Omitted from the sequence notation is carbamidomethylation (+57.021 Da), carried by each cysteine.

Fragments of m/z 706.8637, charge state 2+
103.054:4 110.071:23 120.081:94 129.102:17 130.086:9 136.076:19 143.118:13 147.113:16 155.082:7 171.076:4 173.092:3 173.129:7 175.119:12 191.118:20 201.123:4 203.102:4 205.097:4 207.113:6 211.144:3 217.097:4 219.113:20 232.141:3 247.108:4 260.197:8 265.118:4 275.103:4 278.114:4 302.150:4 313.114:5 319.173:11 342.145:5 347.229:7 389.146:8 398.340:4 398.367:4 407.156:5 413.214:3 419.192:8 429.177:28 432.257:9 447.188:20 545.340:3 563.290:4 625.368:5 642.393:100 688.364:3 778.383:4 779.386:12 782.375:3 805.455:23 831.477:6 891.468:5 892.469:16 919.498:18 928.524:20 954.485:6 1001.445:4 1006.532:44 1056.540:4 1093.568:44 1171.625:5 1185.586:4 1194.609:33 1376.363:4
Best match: FATSSNYPLLSGR
Confidence: 99%
PTMs: none; Calculated monoisotopic mass: 1411.7096 Da; Error: +2.3 ppm; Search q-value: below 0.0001; Taxon: Schistosoma mansoni; Stretches of unproven order: F1-A2
Matched peaks:
103.054 4 unknown
110.071 23 unknown
120.081 94 Imm-F
129.102 17 unknown
130.086 9 unknown
136.076 19 Imm-Y
143.118 13 unknown
147.113 16 unknown
155.082 7 internal-AT-H2O
171.076 4 unknown
173.092 3 internal-AT
173.129 7 internal-LS-CO
175.119 12 y1
191.118 20 a2
201.123 4 internal-LS
203.102 4 unknown
205.097 4 unknown
207.113 6 unknown
211.144 3 internal-PL
217.097 4 unknown
219.113 20 b2
232.141 3 y2
247.108 4 unknown
260.197 8 unknown
265.118 4 unknown
275.103 4 unknown
278.114 4 internal-NY
302.150 4 b3-H2O
313.114 5 unknown
319.173 11 y3
342.145 5 unknown
347.229 7 unknown
389.146 8 unknown
398.340 4 unknown
398.367 4 unknown
407.156 5 unknown
413.214 3 unknown
419.192 8 unknown
429.177 28 unknown
432.257 9 y4
447.188 20 unknown
545.340 3 y5
563.290 4 unknown
625.368 5 y6-NH3
642.393 100 y6
688.364 3 unknown
778.383 4 unknown
779.386 12 unknown
782.375 3 unknown
805.455 23 y7
831.477 6 unknown
891.468 5 unknown
892.469 16 unknown
919.498 18 y8
928.524 20 unknown
954.485 6 unknown
1001.445 4 unknown
1006.532 44 y9
1056.540 4 unknown
1093.568 44 y10
1171.625 5 unknown
1185.586 4 unknown
1194.609 33 y11
1376.363 4 unknown

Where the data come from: Species sampled: Schistosoma mansoni. Sample conditions: material: esophageal fragment; time: adult, 45 days after mouse infection. The digesting enzyme was trypsin.